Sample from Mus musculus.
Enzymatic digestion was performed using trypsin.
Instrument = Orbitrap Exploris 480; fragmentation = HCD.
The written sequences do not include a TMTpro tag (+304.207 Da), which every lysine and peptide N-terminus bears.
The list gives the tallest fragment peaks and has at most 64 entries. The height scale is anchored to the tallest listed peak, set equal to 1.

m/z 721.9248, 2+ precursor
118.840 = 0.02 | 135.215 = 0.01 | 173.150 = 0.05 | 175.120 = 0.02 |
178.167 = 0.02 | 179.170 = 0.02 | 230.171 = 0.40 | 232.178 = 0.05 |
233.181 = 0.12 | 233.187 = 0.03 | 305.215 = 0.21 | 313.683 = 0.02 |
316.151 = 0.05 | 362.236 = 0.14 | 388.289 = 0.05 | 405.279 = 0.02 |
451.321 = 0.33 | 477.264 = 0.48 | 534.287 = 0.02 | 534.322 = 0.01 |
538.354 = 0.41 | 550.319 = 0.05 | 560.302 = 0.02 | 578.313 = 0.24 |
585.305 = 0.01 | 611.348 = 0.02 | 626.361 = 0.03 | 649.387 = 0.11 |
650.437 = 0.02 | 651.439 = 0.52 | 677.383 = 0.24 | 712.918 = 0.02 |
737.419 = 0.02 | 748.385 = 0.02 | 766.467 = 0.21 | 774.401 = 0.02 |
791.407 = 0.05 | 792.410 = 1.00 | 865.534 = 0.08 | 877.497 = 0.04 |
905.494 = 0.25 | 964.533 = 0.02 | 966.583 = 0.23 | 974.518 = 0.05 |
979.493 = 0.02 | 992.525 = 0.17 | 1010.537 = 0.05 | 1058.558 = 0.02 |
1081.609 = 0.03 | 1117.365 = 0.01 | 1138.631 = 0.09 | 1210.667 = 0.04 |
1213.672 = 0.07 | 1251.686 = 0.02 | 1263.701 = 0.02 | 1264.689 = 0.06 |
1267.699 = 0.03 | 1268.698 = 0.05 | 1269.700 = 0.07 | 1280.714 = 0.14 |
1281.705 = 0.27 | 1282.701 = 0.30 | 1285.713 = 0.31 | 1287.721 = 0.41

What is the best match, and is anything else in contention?
GDTVDLSK
Chance of being right: 99%

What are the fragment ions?
305.215 [intact tag] | 316.151 [internal-DTV] | 362.236 [b1] | 451.321 [y1] | 477.264 [b2] | 538.354 [y2] | 550.319 [a3] | 560.302 [b3-H2O] | 578.313 [b3] | 649.387 [a4] | 651.439 [y3] | 677.383 [b4] | 712.918 [precursor-H2O++] | 766.467 [y4] | 774.401 [b5-H2O] | 792.410 [b5] | 865.534 [y5] | 877.497 [a6] | 905.494 [b6] | 964.533 [a7] | 966.583 [y6] | 974.518 [b7-H2O] | 992.525 [b7] | 1081.609 [y7]

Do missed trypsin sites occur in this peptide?
Missed cleavages: none.

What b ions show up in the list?
b1, b2, b3, b4, b5, b6 and b7.

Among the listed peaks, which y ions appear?
y1, y2, y3, y4, y5, y6 and y7.

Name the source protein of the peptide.
Alpha-N-acetylglucosaminidase (Naglu, O88325), residues 719 to 726.